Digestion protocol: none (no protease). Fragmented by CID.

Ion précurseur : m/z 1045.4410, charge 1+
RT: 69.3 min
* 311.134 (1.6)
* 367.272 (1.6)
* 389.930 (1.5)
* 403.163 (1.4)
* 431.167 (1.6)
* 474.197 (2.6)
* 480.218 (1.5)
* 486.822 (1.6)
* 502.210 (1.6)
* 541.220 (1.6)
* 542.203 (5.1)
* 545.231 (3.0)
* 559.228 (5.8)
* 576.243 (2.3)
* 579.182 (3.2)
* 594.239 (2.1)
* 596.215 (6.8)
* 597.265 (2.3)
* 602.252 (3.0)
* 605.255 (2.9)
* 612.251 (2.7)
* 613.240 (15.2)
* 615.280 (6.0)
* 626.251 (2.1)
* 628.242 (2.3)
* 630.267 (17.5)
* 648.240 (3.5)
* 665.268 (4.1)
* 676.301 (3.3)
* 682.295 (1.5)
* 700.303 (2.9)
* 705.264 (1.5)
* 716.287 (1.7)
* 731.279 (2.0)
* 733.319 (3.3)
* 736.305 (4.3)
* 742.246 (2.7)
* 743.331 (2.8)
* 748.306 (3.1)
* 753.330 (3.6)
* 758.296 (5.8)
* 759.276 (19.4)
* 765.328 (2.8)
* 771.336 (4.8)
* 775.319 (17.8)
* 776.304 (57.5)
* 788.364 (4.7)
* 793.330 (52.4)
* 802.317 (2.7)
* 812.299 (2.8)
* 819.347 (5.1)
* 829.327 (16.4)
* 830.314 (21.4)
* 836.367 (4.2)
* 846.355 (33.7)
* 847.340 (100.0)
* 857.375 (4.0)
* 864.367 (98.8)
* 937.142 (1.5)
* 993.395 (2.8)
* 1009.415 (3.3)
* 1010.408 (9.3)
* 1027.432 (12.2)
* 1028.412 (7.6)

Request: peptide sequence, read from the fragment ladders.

The uncharged mass of the precursor at m/z 1045.4410 (1+) is 1044.434 Da.

y ions: C-terminus first, starting mass water plus a proton (19.018):
y 615.280: +596.262 = a stretch that the mass alone does not identify
y 743.331: +128.051 = Q
y 857.375: +114.044 = N
Subtracting the last y ion from MH+: 188.07 = a mass that would fit G + M, or S + T

Series: b; read from: N-terminus; start: a proton (1.007):
b 431.167: +430.160 = a stretch that the mass alone does not identify
b 559.228: +128.061 = Q
b 630.267: +71.039 = A
b 793.330: +163.063 = Y
b 864.367: +71.037 = A
Whole peptide (MH+, less water) minus the last b ion: 163.06 = Y

Partial sequence: {188.07}NQQAYAY.

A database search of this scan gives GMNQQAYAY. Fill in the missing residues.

GM weighs 188.062, for the gap of 188.07.
Total: 1044.433 Da calculated, 1044.434 Da from the precursor.

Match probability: 99%
Explained peaks: 431.167 (b4+), 502.210 (internal MNQQ), 541.220 (b5-H2O+), 542.203 (b5-NH3+), 559.228 (b5+), 612.251 (b6-H2O+), 613.240 (b6-NH3+), 615.280 (y5+), 630.267 (b6+), 743.331 (y6+), 775.319 (b7-H2O+), 776.304 (b7-NH3+), 793.330 (b7+), 836.367 (a8+), 846.355 (b8-H2O+), 847.340 (b8-NH3+), 857.375 (y7+), 864.367 (b8+), 1027.432 (prec-H2O+), 1028.412 (prec-NH3+)